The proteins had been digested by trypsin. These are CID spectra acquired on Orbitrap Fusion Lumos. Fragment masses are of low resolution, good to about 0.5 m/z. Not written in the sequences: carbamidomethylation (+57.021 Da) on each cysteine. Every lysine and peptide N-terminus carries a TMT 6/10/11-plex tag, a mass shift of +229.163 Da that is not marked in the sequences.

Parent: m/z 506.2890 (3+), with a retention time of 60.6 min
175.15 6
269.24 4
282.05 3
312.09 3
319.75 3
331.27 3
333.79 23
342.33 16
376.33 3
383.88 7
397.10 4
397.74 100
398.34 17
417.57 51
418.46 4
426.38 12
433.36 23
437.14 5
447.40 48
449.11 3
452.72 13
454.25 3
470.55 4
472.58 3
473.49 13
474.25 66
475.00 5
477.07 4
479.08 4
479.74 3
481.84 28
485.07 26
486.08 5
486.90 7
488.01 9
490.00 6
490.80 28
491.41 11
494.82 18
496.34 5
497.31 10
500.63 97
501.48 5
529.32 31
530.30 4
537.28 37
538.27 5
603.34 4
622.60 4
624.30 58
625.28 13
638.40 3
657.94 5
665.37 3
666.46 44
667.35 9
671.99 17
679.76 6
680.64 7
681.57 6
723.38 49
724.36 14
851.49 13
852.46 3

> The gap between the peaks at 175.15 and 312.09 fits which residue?
Delta = 136.94; match: histidine (H) (residue mass 137.06).

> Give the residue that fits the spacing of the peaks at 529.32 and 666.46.
The step is 137.14; histidine (H) has residue mass 137.06 and matches it.

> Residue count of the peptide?
Its length is 11 residues.

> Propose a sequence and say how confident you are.
VTVHQVSPQHR
How sure: 99%

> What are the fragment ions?
175.15 y1, 312.09 y2, 333.79 b4^2, 397.74 b5^2, 426.38 y7^2, 447.40 b6^2, 481.84 b7-H2O^2, 490.80 b7^2, 494.82 y8^2, 500.63 precursor-H2O^3, 529.32 b3, 537.28 y4, 538.27 y4 iso1, 603.34 b9^2, 624.30 y5, 625.28 y5 iso1, 666.46 b4, 667.35 b4 iso1, 671.99 b10^2, 723.38 y6, 724.36 y6 iso1, 851.49 y7, 852.46 y7 iso1

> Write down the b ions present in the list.
b3, b4, b5, b6, b7, b9 and b10.

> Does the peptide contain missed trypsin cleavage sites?
None were missed.

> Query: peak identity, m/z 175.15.
That's y1 at m/z 175.15, in other words the last residue (R), charge 1+.